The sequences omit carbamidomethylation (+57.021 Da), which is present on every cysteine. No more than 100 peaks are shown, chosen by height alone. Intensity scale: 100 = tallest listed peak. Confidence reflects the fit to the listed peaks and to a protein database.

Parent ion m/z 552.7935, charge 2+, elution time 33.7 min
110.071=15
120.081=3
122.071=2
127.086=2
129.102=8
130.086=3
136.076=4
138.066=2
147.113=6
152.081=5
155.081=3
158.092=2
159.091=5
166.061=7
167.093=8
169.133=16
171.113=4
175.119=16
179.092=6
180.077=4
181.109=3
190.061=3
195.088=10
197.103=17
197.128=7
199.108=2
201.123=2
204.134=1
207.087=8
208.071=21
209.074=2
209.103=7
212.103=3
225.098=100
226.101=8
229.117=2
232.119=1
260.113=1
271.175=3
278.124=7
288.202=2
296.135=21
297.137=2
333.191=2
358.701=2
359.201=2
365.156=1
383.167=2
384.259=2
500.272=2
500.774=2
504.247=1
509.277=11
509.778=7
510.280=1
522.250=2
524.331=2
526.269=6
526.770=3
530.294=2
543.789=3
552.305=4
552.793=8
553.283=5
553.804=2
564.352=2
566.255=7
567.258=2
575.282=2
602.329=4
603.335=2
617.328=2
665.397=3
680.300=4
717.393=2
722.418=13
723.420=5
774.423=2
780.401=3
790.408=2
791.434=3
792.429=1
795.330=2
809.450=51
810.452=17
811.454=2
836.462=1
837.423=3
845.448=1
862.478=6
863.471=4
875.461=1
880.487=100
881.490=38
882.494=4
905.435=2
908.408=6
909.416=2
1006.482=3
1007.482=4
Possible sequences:
1. SHASGTYLIR [high]
Elemental formula: C48H77N15O15
Calculated mass: 1103.5724 Da
Mass error: +0.1 ppm
Bond coverage: 8 of 9
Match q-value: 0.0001
Species: Homo sapiens
Identified fragments:
imm H	110.071
imm Y	136.076
y1-17	158.092
y1	175.119
int HA-28	181.109
a2	197.103
b2-18	207.087
int HA	209.103
b2	225.098
b2 M+1	226.101
y2-17	271.175
b3-18	278.124
y2	288.202
b3	296.135
b3 M+1	297.137
b4-18	365.156
b4	383.167
y3-17	384.259
y9-18^2	500.272
y9-18^2 M+1	500.774
y9^2	509.277
y9^2 M+1	509.778
y9^2 M+2	510.280
parent-18^2	543.789
parent^2	552.793
y4	564.352
y5	665.397
y6	722.418
y6 M+1	723.420
y7-18	791.434
y7	809.450
y7 M+1	810.452
y7 M+2	811.454
y8-18	862.478
y8	880.487
y8 M+1	881.490
y8 M+2	882.494

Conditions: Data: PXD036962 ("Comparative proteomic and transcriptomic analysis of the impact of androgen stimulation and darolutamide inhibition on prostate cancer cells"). The sample was obtained from Homo sapiens. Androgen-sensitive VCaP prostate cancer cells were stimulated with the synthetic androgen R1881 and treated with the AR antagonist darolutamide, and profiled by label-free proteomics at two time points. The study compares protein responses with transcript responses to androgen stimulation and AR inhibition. Protease used: trypsin. Instrument: Q Exactive Plus; fragmentation: HCD.